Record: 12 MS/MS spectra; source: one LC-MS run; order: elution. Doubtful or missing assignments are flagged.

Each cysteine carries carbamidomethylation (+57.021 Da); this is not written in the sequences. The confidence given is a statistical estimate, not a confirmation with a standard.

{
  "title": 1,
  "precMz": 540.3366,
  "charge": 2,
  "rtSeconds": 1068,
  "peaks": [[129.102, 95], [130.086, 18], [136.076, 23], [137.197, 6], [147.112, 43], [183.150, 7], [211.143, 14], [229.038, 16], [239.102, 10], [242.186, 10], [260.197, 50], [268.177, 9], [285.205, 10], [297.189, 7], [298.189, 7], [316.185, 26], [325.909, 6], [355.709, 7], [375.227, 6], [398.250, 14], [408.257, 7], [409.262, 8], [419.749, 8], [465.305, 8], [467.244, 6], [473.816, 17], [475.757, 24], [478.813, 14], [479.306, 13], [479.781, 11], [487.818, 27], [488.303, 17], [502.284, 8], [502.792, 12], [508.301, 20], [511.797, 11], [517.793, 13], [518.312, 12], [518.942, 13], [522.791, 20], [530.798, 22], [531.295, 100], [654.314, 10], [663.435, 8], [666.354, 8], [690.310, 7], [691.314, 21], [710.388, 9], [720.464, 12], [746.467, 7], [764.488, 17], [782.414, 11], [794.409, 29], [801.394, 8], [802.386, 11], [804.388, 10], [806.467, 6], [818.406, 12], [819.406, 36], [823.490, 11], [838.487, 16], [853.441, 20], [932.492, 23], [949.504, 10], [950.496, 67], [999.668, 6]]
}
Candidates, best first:
1. KIKRHTPLS (90%)
PTMs: none | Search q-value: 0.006 | Measured neutral mass: 1078.659 Da
Peak identities:
242.186  b2
316.185  y3
419.749  y7 2+
478.813  b8-H2O 2+
479.306  b8-NH3 2+
487.818  b8 2+
663.435  b5
710.388  y6
746.467  b6-H2O
764.488  b6
838.487  y7

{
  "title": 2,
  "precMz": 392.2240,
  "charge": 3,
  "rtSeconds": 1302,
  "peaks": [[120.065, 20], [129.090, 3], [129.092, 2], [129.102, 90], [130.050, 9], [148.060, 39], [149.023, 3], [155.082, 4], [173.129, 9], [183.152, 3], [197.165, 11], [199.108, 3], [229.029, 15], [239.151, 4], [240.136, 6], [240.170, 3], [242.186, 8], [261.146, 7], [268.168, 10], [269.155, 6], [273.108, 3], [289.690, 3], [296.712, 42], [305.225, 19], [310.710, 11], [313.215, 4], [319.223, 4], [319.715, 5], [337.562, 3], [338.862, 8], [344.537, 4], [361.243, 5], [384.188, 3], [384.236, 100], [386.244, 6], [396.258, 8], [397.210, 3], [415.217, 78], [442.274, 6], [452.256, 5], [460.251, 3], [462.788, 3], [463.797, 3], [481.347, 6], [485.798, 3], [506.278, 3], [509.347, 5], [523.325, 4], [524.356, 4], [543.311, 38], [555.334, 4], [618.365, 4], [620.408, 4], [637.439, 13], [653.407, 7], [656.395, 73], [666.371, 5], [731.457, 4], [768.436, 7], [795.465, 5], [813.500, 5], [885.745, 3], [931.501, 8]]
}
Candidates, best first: not identified
Measured neutral mass: 1173.650 Da

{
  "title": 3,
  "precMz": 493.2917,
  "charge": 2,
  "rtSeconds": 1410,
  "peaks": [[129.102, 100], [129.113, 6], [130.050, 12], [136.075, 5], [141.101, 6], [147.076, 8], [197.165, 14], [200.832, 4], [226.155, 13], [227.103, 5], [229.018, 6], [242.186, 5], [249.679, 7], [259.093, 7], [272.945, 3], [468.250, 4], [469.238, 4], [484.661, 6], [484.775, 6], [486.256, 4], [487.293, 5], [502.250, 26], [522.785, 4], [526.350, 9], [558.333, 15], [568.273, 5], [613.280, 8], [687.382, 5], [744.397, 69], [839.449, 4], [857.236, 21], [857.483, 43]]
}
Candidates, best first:
1. KLGEAAVRAA (99%)
PTMs: none | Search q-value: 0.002 | Protein's organism: Homo sapiens | Measured neutral mass: 984.569 Da
Peak identities:
129.113  immonium R
242.186  b2
484.775  p-NH3 2+
487.293  y5
558.333  y6
687.382  y7
744.397  y8
857.483  y9

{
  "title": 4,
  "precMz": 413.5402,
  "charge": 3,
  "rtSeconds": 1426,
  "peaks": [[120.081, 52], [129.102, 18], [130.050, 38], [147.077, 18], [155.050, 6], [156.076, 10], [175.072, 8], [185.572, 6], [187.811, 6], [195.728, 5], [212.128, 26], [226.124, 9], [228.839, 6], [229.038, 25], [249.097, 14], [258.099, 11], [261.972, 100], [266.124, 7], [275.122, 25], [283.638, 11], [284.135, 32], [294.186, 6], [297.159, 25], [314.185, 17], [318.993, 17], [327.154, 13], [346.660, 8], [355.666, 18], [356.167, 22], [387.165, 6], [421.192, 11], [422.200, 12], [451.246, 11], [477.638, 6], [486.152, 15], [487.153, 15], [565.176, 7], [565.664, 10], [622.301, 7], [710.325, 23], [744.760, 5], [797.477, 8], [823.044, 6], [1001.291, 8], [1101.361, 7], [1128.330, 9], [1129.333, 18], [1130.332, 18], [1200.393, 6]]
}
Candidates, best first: no confident match
Measured neutral mass: 1237.599 Da

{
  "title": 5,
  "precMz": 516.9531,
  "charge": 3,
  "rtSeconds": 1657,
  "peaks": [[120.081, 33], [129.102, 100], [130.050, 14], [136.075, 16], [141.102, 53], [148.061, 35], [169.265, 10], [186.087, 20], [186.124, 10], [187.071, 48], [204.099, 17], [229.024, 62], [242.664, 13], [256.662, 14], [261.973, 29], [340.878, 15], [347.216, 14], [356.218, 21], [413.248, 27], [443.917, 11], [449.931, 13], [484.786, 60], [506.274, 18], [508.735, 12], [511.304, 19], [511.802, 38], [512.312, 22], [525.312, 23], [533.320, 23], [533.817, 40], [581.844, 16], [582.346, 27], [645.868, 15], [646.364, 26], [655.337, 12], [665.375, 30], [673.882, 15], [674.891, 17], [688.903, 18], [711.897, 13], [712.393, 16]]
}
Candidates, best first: unknown
Measured neutral mass: 1547.837 Da

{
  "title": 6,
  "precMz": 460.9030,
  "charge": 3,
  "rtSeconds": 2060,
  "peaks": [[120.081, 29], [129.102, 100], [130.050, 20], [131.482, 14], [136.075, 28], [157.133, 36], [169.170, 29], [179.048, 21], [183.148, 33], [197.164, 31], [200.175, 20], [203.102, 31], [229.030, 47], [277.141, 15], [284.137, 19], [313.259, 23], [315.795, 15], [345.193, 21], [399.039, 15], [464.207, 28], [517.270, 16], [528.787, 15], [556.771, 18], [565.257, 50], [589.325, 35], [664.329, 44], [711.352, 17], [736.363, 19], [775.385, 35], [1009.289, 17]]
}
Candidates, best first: not identified
Measured neutral mass: 1379.687 Da

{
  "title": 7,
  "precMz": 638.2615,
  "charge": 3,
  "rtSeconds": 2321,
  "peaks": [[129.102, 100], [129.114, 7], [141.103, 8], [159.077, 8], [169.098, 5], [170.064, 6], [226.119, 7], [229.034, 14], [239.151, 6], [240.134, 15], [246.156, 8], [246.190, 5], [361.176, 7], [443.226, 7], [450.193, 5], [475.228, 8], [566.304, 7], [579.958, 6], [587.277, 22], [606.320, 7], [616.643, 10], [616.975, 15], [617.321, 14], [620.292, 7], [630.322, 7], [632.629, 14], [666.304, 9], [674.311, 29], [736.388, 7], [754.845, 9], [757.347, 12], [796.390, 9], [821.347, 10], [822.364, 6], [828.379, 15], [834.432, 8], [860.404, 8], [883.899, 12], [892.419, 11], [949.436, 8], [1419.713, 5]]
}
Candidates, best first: no peptide assigned
Measured neutral mass: 1911.763 Da
Some peaks fit a peptide that may have been co-isolated: KQFLSETEKM[Oxidation]SPEDRA (3+), giving y2 246.156, y5 587.277, y6 674.311, y7 821.347, b7 834.432, y8 949.436

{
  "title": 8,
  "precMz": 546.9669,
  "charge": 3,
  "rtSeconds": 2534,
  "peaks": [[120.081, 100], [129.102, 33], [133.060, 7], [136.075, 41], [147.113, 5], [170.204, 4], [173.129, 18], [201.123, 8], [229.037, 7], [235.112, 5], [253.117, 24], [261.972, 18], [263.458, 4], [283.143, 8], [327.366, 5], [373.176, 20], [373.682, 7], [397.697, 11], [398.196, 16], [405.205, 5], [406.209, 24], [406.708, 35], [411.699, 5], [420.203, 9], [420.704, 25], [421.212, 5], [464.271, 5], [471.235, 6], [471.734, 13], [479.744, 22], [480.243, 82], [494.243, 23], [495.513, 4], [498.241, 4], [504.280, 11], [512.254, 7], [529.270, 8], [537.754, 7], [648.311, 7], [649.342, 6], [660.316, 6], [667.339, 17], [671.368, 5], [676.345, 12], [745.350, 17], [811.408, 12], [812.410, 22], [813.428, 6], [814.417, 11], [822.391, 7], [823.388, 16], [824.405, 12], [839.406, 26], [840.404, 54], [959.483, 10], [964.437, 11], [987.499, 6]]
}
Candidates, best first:
1. KKLTPEQFYVTRE (95%)
PTMs: none | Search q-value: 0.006 | Protein's organism: Homo sapiens | Measured neutral mass: 1637.879 Da
Peak identities:
120.081  immonium F
129.102  b2 2+
136.075  immonium Y
405.205  y3
471.734  y7 2+
504.280  y4
649.342  y5-H2O
667.339  y5
814.417  y6

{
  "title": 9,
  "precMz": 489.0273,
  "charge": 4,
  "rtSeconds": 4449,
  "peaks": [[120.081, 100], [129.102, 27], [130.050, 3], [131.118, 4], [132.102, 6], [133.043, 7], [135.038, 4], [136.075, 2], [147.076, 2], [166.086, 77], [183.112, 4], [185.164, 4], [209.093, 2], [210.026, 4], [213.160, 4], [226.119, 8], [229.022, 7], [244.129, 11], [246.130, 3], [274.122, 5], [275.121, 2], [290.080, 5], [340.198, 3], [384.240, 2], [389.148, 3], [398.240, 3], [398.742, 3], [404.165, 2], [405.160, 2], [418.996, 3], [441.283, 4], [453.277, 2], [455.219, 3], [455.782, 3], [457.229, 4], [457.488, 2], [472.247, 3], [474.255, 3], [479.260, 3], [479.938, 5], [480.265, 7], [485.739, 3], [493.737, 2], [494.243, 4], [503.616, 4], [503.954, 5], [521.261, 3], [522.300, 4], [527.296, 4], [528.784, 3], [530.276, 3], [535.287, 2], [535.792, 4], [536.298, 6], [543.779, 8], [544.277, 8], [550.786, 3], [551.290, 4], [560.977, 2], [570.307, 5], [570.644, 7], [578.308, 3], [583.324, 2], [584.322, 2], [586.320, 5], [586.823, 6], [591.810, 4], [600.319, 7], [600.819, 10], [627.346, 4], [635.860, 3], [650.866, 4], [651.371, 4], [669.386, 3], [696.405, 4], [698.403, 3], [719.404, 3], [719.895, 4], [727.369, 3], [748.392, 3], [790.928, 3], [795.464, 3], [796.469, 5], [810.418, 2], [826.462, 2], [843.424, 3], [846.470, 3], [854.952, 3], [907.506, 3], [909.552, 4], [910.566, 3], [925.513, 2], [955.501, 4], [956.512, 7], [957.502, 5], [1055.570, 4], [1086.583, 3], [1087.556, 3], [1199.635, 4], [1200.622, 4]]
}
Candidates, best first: no reliable match
Measured neutral mass: 1952.080 Da

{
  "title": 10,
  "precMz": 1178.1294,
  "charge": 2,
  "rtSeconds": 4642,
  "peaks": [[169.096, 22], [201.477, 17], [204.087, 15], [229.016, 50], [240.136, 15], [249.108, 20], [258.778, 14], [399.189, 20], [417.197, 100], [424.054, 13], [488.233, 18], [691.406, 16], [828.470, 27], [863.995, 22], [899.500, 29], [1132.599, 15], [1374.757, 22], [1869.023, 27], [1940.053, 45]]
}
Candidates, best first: no peptide assigned
Measured neutral mass: 2354.244 Da

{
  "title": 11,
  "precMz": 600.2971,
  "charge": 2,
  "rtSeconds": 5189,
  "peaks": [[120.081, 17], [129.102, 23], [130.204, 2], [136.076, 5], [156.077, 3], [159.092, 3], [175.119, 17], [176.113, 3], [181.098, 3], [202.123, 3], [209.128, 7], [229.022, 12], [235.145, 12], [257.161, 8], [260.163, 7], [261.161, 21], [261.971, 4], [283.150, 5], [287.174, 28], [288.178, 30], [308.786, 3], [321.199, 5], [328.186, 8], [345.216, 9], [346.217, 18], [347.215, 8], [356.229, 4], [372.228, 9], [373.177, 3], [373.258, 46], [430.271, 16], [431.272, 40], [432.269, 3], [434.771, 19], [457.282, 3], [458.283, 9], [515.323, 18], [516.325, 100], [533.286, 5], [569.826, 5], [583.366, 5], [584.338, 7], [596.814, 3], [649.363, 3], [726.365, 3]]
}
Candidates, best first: none found
Measured neutral mass: 1198.580 Da

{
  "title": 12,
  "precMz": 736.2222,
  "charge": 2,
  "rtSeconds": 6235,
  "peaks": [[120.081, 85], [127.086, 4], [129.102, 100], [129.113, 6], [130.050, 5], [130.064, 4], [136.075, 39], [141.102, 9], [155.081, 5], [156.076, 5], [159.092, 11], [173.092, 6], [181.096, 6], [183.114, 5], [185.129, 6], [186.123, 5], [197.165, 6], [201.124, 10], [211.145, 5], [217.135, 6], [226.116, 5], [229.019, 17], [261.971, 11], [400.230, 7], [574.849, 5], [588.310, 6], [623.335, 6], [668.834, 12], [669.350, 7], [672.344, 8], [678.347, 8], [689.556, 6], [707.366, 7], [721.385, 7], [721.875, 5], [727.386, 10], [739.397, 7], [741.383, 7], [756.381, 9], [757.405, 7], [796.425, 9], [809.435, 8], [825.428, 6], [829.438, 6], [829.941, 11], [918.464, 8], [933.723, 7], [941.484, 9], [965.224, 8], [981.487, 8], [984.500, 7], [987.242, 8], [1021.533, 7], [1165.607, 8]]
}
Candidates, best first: unknown
Measured neutral mass: 1470.430 Da

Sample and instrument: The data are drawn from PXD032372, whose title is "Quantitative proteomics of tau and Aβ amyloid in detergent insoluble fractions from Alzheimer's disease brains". The sample was taken from Homo sapiens. Conditions of this sample: material: frontal cortex; clinical group: Alzheimer's disease. Digestion: Lys-N. MS/MS on Orbitrap Eclipse, fragmentation by HCD.